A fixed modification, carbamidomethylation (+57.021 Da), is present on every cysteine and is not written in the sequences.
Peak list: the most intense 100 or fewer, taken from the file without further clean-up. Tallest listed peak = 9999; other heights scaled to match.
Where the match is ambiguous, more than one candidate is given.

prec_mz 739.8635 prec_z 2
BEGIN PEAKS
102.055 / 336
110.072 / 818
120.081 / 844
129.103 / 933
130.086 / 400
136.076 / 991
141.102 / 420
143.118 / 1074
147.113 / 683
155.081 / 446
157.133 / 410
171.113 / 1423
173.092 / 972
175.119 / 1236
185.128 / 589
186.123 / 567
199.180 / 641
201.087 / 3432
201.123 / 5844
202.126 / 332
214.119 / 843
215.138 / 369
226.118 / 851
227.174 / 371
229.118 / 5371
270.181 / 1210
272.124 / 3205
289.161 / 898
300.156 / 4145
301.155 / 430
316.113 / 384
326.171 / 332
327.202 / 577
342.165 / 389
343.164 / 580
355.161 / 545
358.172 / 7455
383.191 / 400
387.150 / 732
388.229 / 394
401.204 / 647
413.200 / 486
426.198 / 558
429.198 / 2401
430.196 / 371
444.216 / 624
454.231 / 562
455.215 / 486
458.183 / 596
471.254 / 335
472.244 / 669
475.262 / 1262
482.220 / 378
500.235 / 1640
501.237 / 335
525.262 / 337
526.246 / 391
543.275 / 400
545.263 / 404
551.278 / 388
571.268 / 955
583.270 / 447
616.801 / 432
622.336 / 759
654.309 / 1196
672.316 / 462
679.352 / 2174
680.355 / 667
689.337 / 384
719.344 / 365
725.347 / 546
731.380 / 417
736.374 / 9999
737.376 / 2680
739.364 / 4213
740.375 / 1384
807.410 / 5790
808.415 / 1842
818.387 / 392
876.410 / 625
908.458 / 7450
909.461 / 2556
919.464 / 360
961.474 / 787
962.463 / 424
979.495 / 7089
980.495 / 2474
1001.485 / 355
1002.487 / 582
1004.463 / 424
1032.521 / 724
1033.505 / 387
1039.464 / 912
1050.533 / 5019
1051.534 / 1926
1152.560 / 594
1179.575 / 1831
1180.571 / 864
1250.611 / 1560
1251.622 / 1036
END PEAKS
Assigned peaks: 175.119 y_1 +R; 289.161 y_2 +N; 388.229 y_3 +V; 475.262 y_4 +S; 622.336 y_5 +F; 679.352 y_6 +G; 736.374 y_7 +G; 807.410 y_8 +A; 908.458 y_9 +T; 979.495 y_10 +A; 1050.533 y_11 +A; 1179.575 y_12 +E; 1250.611 y_13 +A; 229.118 b_2 +DI; 300.156 b_3 +A; 429.198 b_4 +E; 500.235 b_5 +A; 571.268 b_6 +A; 672.316 b_7 +T; 1004.463 b_11; 719.344 y_7-NH3; 962.463 y_10-NH3; 1032.521 y_11-H2O; 1033.505 y_11-NH3; 616.801 y_13-H2O(2+); 482.220 b_5-H2O; 654.309 b_7-H2O; 725.347 b_8-H2O; 201.123 a_2; 401.204 a_4; 543.275 a_6; 155.081 AT-H2O internal; 157.133 IA-CO internal; 173.092 AT internal; 185.128 IA internal; 186.123 VN-CO internal; 201.087 AE internal; 214.119 VN internal; 272.124 AEA internal; 343.164 AEAA internal; 102.055 immonium E; 120.081 immonium F; 202.126 a_2 13C; 501.237 b_5 13C; 680.355 y_6 13C; 737.376 y_7 13C; 808.415 y_8 13C; 909.461 y_9 13C; 980.495 y_10 13C; 1051.534 y_11 13C; 1180.571 y_12 13C; 1251.622 y_13 13C
ID: DIAEAATAGGFSVNR
Estimated probability: 99%
PTMs: none
Chemical formula: C62H99N19O23
Calculated monoisotopic mass: 1477.7161 Da
Matched intensity: 72%
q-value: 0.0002
Protein: Large ribosomal subunit protein bL9 (rplI, A0ABX6EFB0)
Location: 97-111
Residues the ladder does not order: D1-I2

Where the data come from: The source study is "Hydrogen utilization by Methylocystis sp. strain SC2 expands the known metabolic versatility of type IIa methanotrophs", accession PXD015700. Source organism: Methylocystis hydrogenophila. Sample details: strain: SC2; material: cells. Digestion: trypsin. Spectra were acquired on Q Exactive.